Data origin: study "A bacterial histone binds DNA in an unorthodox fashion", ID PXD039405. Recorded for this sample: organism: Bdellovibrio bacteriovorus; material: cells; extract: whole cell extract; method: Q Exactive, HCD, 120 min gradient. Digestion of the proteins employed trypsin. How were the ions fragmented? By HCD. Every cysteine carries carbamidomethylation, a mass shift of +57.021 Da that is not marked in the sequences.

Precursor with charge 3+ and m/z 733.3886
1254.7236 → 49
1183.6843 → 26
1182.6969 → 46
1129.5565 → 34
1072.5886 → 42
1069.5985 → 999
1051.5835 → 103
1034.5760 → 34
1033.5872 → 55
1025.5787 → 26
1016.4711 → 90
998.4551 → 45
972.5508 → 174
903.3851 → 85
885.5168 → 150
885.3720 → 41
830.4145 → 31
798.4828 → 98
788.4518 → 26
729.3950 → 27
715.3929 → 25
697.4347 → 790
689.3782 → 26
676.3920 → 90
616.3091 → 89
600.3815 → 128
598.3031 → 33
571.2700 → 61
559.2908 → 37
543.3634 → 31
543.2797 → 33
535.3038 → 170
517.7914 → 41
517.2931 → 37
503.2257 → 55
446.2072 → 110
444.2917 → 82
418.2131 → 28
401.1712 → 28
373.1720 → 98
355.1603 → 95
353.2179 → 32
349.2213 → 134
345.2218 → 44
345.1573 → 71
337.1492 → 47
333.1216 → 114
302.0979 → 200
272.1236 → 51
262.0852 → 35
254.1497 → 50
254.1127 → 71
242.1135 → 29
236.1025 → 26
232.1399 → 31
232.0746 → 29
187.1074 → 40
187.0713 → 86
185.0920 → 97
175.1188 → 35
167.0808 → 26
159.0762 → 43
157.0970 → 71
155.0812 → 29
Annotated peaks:
175.1188: y1 +R
232.1399: y2 +G
345.2218: y3 +L
444.2917: y4 +V
543.3634: y5 +V
600.3815: y6 +G
697.4347: y7 +P
349.2213: y7^2+
798.4828: y8 +T
885.5168: y9 +S
972.5508: y10 +S
1069.5985: y11 +P
535.3038: y11^2+
187.0713: b2 +GE
302.0979: b3 +D
401.1712: b4 +V
571.2700: b6 +GI
903.3851: b9 +TCA
1016.4711: b10 +L
1129.5565: b11 +I
1051.5835: y11-H2O
885.3720: b9-H2O
998.4551: b10-H2O
159.0762: a2
373.1720: a4
543.2797: a6
155.0812: int(PG)
157.0970: int(VG)
167.0808: int(PS-H2O)
185.0920: int(PS)
232.0746: int(CA)
254.1497: int(PGV)
262.0852: int(TC)
272.1236: int(DVG)
333.1216: int(TCA)
345.1573: int(CAL)
353.2179: int(PGVV)
446.2072: int(ITCA)
Ranking:
* GEDVGITCALIPSSTPGVVLGR | confident, 99%
Mods: only the fixed ones; Elemental formula: C94H160N26O32S; Calculated monoisotopic mass: 2197.1413 Da; Matched intensity: 80%; Bond coverage: 17 of 21; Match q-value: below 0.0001; From protein: Acyl-coenzyme A dehydrogenase (B9G79_08260, A0A1Z3N7Y6); Residues: 313-334; Protein's organism: Bdellovibrio bacteriovorus; Measured neutral mass: 2197.144 Da; Residues the ladder does not order: G1-E2, G5-I6, T7-A9